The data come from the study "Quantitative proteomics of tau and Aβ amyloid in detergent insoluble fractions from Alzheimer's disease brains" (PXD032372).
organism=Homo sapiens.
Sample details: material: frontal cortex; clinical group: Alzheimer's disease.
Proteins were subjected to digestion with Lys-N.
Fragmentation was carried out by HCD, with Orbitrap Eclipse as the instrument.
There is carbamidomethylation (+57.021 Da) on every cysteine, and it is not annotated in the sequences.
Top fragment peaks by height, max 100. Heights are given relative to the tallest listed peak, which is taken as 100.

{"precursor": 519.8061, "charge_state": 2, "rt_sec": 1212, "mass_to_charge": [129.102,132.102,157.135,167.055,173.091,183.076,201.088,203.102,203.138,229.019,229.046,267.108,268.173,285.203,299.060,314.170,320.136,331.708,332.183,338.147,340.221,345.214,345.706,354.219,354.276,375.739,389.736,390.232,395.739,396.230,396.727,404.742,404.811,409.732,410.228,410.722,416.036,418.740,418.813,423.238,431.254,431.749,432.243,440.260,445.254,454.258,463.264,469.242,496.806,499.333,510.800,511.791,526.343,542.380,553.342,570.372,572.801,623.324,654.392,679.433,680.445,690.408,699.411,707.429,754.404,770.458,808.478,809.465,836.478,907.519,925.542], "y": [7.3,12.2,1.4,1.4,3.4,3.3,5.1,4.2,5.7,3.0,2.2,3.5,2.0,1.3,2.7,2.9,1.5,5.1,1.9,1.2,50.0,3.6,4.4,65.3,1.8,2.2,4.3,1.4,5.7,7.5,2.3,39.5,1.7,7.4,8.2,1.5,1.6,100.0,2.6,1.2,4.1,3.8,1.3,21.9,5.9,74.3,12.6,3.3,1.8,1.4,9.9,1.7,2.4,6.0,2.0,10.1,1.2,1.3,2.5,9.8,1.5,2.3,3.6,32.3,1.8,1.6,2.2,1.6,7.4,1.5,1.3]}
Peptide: KRITAHEAL
Estimated probability: 99%
PTMs: none
Chemical formula: C45H79N15O13
Theoretical neutral mass: 1037.5982 Da
Precursor error: -0.5 ppm
Explained intensity: 65%
Cleavages seen: 6 of 8
Protein: Calcium/calmodulin-dependent protein kinase type II subunit beta (CAMK2B, Q13554)
Protein positions: 259-267
Protein's organism: Homo sapiens
Stretches of unproven order: K1-R2, I3-T4
Assignments:
132.102 y1
203.138 y2
332.183 y3
469.242 y4
754.404 y7
285.203 b2
499.333 b4
570.372 b5
707.429 b6
354.219 b6++
836.478 b7
418.740 b7++
907.519 b8
454.258 b8++
314.170 y3-H2O
268.173 b2-NH3
553.342 b5-NH3
690.408 b6-NH3
345.214 b6-H2O++
345.706 b6-NH3++
409.732 b7-H2O++
410.228 b7-NH3++
445.254 b8-H2O++
542.380 a5
679.433 a6
808.478 a7
510.800 parent-H2O++
173.091 int TA
183.076 int EA-H2O
201.088 int EA
267.108 int HE
320.136 int AHE-H2O
338.147 int AHE